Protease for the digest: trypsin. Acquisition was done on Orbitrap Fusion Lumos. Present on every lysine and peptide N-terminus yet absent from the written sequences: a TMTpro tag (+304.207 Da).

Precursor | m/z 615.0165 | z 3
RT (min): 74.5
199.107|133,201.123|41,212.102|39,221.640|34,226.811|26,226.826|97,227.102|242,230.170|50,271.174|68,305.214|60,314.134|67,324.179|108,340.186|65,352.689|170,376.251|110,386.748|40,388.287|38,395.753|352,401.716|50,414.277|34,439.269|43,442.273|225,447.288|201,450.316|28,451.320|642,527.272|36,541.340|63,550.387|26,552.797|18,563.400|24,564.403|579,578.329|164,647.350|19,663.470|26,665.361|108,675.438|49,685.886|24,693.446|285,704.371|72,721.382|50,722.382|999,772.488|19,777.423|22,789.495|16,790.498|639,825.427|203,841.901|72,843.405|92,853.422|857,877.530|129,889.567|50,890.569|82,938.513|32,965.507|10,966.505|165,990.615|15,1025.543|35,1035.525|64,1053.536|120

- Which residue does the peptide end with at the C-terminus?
  Residue: lysine (K).

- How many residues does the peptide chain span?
  It has 12 residues.

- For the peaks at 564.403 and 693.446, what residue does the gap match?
  Gap of 129.043 observed, consistent with residue mass 129.043 for glutamate (E).

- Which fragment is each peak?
  199.107 is int(PE-CO), 201.123 is int(LS), 227.102 is int(PE), 305.214 is whole tag, 314.134 is int(SPE), 340.186 is int(PEL), 376.251 is b(1), 386.748 is y(4)-H2O 2+, 395.753 is y(4) 2+, 439.269 is y(5) 2+, 447.288 is b(2), 451.320 is y(1), 564.403 is y(2), 578.329 is b(3), 647.350 is b(4)-H2O, 665.361 is b(4), 675.438 is y(3)-H2O, 693.446 is y(3), 704.371 is b(5)-H2O, 722.382 is b(5), 772.488 is y(4)-H2O, 790.498 is y(4), 825.427 is a(6), 853.422 is b(6), 877.530 is y(5), 938.513 is a(7), 966.505 is b(7), 990.615 is y(6), 1025.543 is a(8), 1035.525 is b(8)-H2O, 1053.536 is b(8)

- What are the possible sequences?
  AAMSGMLSPELK [secure]

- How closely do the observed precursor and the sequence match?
  The expected m/z is 615.0153, making the error +2.0 ppm.

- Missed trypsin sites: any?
  There are none.

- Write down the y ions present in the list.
  y1, y2, y3, y4, y5 and y6.